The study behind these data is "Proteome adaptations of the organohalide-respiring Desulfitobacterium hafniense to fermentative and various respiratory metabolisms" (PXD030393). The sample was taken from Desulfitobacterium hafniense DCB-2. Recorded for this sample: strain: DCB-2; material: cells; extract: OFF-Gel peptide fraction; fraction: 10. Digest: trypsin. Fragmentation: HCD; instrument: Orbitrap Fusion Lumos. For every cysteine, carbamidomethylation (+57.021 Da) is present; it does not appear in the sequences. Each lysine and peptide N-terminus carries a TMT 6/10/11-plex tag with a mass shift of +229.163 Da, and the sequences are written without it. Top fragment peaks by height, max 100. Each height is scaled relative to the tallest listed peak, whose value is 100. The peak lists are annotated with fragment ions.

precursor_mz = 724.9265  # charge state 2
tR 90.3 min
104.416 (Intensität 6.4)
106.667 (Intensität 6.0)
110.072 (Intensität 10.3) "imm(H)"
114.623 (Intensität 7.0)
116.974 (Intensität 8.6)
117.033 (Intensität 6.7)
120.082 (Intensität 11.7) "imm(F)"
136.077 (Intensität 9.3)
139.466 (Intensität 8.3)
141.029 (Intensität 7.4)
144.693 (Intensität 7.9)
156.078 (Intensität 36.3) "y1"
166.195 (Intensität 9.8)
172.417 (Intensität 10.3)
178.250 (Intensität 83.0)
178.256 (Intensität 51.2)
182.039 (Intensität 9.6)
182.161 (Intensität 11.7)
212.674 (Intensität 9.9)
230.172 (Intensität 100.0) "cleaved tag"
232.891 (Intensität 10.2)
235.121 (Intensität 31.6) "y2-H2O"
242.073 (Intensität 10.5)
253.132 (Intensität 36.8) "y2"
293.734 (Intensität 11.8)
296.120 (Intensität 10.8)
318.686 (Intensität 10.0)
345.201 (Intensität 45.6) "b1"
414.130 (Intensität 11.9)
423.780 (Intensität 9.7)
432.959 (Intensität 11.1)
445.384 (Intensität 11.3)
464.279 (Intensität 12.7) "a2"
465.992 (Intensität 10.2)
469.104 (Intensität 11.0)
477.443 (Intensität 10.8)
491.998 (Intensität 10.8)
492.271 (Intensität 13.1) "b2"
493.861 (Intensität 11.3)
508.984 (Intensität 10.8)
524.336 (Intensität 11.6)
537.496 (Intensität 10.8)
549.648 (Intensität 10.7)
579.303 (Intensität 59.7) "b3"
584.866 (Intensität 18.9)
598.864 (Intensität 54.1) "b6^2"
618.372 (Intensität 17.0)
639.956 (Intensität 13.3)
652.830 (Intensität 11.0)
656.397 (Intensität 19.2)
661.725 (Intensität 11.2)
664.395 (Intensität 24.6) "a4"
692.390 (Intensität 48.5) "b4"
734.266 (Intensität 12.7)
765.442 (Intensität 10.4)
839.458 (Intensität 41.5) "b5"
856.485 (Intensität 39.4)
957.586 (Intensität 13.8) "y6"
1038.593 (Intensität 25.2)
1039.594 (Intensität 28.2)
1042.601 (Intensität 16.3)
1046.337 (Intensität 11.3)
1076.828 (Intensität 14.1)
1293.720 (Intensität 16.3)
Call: DFSIFKPH (confidence 0.99)
Precursor error: +10.7 ppm; Matched intensity: 43%; Protein: Metal-dependent carboxypeptidase (Dhaf_2889, B8FXJ3); Residues: 126-133; Taxon: Desulfitobacterium hafniense; Precursor neutral mass: 1447.838 Da